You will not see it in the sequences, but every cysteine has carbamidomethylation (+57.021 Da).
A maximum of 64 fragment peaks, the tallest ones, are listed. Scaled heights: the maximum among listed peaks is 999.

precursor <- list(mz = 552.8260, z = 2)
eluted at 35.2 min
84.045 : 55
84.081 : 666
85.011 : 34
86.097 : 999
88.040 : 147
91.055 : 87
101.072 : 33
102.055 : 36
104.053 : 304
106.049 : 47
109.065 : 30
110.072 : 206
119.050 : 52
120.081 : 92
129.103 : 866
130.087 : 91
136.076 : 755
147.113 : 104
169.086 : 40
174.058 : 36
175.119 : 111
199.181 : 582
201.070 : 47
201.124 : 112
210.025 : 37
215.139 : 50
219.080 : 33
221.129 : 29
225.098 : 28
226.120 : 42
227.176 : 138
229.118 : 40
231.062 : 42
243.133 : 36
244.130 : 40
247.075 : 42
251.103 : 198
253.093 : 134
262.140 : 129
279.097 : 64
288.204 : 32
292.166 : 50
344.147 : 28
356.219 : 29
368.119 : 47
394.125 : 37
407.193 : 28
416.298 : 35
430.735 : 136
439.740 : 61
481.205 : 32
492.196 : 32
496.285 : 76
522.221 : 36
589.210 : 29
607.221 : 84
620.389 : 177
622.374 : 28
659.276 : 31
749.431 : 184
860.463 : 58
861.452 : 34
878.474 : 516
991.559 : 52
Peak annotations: 175.119: y1 +R, 288.204: y2 +I, 416.298: y3 +K, 620.389: y5 +GF, 749.431: y6 +E, 878.474: y7 +E, 439.740: y7++, 991.559: y8 +I, 496.285: y8++, 227.176: b2 +LI, 356.219: b3 +E, 860.463: y7-H2O, 861.452: y7-NH3, 430.735: y7-H2O++, 199.181: a2, 84.045: immonium E-H2O, 84.081: immonium K-NH3, 86.097: immonium L/I, 102.055: immonium E, 120.081: immonium F
Proposed peptide: LIEEGFKIR - firm
Modifications: none; Chemical formula: C51H85N13O14; Intensity explained: 48%; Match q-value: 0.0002

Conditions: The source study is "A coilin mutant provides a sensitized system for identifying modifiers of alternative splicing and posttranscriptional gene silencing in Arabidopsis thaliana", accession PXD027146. The sample under study is from Arabidopsis thaliana. Recorded for this sample: strain: Col-0; material: seedlings; time: 2 weeks old. The protease used was trypsin. Acquisition: HCD on Q Exactive.